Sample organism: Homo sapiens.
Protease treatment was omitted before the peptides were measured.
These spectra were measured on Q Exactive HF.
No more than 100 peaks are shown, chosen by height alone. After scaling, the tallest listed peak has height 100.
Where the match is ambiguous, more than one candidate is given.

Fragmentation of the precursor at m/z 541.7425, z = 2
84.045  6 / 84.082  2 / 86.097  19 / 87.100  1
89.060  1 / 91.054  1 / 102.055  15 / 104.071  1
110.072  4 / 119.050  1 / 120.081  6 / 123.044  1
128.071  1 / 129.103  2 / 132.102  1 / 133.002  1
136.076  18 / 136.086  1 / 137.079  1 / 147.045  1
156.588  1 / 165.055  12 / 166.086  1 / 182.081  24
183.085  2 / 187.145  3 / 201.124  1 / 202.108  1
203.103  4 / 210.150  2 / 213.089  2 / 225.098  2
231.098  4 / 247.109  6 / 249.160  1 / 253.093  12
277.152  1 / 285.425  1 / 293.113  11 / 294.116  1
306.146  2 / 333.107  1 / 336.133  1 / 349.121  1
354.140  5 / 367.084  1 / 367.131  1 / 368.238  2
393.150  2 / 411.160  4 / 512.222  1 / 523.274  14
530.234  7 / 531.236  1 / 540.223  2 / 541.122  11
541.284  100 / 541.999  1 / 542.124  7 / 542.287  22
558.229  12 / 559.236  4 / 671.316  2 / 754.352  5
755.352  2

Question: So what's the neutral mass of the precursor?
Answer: Result 1081.470 Da; calc: (m/z − 1.00728) × 2.

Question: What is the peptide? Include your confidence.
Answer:
  DHTGFLTEY 0.99

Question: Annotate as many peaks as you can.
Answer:
182.081 → y1
253.093 → b2
354.140 → b3
411.160 → b4
558.229 → b5
671.316 → b6
293.113 → y2-H2O
336.133 → b3-H2O
393.150 → b4-H2O
754.352 → b7-H2O
225.098 → a2
530.234 → a5
203.103 → int(TE-CO)
213.089 → int(TE-H2O)
231.098 → int(TE)
306.146 → int(TGF)
84.045 → imm E-H2O
86.097 → imm L/I
102.055 → imm E
110.072 → imm H
120.081 → imm F
136.076 → imm Y
87.100 → imm L/I 13C
137.079 → imm Y 13C
183.085 → y1 13C
294.116 → y2-H2O 13C
531.236 → a5 13C
559.236 → b5 13C
755.352 → b7-H2O 13C

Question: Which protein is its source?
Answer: Mitogen-activated protein kinase 1 (MAPK1, P28482), residues 179 to 187; number of other genes with the same peptide: 1.

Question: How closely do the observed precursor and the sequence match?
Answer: Against the calculated m/z of 541.7431, the error is -1.1 ppm.

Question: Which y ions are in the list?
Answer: y1.